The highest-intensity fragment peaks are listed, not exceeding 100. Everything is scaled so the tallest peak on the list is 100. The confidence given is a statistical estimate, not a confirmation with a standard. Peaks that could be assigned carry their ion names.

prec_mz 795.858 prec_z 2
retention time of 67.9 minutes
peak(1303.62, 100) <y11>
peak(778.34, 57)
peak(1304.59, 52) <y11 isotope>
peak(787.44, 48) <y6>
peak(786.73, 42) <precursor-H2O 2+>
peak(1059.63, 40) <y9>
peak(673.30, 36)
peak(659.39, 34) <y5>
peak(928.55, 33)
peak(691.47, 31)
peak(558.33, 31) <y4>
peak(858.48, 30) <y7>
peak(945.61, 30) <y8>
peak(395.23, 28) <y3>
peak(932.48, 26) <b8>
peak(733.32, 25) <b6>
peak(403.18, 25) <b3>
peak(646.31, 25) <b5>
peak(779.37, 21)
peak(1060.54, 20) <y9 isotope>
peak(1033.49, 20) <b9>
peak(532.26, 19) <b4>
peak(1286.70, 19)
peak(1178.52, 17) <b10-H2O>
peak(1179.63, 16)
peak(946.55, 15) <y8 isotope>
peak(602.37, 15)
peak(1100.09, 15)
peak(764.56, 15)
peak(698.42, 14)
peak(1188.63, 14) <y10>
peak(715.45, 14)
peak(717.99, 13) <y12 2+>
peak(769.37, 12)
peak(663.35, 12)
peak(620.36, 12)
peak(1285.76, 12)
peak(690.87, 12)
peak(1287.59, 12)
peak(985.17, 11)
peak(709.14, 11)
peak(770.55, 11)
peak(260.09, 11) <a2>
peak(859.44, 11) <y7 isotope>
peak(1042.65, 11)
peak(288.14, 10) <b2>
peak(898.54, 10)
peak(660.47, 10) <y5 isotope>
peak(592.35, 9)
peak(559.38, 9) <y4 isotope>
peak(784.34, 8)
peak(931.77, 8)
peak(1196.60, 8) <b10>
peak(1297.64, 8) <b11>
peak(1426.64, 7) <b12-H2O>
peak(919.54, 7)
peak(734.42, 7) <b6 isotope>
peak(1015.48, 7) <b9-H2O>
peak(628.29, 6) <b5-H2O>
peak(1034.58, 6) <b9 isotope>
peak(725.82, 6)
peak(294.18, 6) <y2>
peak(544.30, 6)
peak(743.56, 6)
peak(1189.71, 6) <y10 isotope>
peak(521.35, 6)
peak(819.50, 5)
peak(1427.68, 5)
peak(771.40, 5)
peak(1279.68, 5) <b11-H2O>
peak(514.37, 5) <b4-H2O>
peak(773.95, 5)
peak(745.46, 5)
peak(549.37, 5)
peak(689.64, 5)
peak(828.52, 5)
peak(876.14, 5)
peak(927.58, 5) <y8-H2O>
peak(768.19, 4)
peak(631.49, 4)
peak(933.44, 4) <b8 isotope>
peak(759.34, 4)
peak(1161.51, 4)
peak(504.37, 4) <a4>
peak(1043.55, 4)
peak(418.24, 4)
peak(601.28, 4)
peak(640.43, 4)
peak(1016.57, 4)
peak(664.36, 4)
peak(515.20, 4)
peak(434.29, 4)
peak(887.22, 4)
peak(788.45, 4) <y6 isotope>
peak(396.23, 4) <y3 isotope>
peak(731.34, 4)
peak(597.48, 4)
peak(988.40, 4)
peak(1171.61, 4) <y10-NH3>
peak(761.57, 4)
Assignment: [+57.0215]-VMDENSAQTYTFK 80% or none of these 20%
Neutral mass: 1589.701 Da

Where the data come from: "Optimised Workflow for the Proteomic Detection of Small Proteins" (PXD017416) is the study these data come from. Species sampled: Bacillus subtilis subsp. subtilis str. 168. Conditions of this sample: strain: 168 trp+; material: cells; extract: trypsin digest; method: LTQ Orbitrap Elite, CID. Protein digestion was performed with trypsin. Fragment ions were generated by CID. Low-resolution MS/MS; allow 0.5 m/z on fragment masses.